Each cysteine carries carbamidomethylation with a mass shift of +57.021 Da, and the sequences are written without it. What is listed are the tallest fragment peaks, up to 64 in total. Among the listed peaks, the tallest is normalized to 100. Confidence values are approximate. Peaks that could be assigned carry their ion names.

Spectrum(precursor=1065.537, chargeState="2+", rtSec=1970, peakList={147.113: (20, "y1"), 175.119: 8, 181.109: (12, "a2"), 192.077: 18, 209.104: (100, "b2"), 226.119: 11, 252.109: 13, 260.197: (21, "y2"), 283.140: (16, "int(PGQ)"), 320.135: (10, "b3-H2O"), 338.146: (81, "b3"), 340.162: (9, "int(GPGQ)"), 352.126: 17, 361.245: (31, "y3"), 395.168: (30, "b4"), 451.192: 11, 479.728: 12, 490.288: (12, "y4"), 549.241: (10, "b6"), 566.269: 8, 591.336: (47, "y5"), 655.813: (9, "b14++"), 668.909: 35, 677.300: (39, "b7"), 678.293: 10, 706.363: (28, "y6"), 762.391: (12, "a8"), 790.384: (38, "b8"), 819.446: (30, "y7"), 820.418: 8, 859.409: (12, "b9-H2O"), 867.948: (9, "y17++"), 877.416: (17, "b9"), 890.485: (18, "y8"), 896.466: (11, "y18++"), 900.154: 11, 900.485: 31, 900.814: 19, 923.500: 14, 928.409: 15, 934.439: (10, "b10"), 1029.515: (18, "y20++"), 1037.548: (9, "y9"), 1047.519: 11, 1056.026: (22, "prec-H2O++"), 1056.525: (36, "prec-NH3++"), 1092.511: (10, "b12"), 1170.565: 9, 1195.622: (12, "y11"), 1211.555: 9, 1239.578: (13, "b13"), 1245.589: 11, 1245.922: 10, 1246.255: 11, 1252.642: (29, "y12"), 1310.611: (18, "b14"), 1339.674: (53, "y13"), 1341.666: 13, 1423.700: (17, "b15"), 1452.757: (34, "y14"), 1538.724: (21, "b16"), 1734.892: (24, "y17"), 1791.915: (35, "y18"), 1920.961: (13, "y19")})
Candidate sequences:
1. AHEGPGQLSGGTFALDTETLK at M+1 [good, 90%]
Modified residues: none; Molecular formula: C92H145N25O33; Matched intensity: 76%; Bond coverage: 18 of 20; Neutral mass: 2129.059 Da (M+1 peak); Order not fixed by the main ion series: P5-G6, G11-T12

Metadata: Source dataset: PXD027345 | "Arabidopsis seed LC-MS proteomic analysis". Sample from Arabidopsis thaliana. Freeze-dried seeds extracted in Tris/sucrose/KCl/MgCl2 buffer with cycloheximide and chloramphenicol; chloroform/methanol precipitation; tryptic digest; Oasis HLB SPE cleanup; nanoAcquity 2-D UPLC coupled to Q Exactive HF. The sample: strain: Columbia-0; material: germinating seeds; genotype: wild type; extract: total protein, chloroform/methanol precipitation, tryptic digest. The digest was prepared with trypsin. Fragmentation was carried out by HCD, with Q Exactive HF as the instrument.